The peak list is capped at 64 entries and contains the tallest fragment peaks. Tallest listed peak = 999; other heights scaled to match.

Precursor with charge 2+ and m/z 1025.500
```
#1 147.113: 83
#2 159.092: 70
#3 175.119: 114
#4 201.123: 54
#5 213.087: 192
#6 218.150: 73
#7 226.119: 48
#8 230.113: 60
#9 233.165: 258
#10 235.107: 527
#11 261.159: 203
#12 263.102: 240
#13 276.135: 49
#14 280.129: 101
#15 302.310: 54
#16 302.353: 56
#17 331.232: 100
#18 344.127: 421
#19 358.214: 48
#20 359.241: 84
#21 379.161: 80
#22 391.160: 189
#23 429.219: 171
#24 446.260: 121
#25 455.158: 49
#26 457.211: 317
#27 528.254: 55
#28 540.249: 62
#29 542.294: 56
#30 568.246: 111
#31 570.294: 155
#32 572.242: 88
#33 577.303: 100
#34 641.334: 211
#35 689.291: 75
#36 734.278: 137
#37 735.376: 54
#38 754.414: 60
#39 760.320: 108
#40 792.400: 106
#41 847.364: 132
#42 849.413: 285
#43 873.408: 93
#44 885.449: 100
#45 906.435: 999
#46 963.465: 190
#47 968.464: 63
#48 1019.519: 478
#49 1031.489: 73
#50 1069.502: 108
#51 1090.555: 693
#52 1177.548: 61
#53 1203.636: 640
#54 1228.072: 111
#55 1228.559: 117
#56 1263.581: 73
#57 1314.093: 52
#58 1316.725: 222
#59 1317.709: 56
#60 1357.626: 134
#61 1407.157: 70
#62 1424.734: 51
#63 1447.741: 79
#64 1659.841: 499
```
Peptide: DFQPDMIIALGGGSAMDLAK, almost certain
Mods: none
Cleavages seen: 15 of 19
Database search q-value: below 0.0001
Precursor neutral mass: 2048.985 Da
Peak identities:
147.113 → y1
201.123 → y2-NH3
213.087 → internal PD
218.150 → y2
226.119 → internal QP
235.107 → a2
263.102 → b2
276.135 → internal FQ
331.232 → y3
344.127 → internal PDM
358.214 → internal MII
391.160 → b3
446.260 → y4
457.211 → internal PDMI
570.294 → internal PDMII
577.303 → y5
641.334 → internal PDMIIA
734.278 → b6
735.376 → y7
792.400 → y8
847.364 → b7
849.413 → y9
885.449 → y18-H2O++
906.435 → y10
1019.519 → y11
1031.489 → b9
1090.555 → y12
1203.636 → y13
1316.725 → y14
1659.841 → y17

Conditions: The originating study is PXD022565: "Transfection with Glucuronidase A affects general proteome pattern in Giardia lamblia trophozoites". Source species: Giardia duodenalis assemblage B. Experimental condition: strain: WBC6; material: trophozoites; genotype: wild type (untransfected); medium: modified TYI-S-33. The proteins underwent trypsin digestion. Instrument used: Q Exactive HF. Fragmentation used: HCD.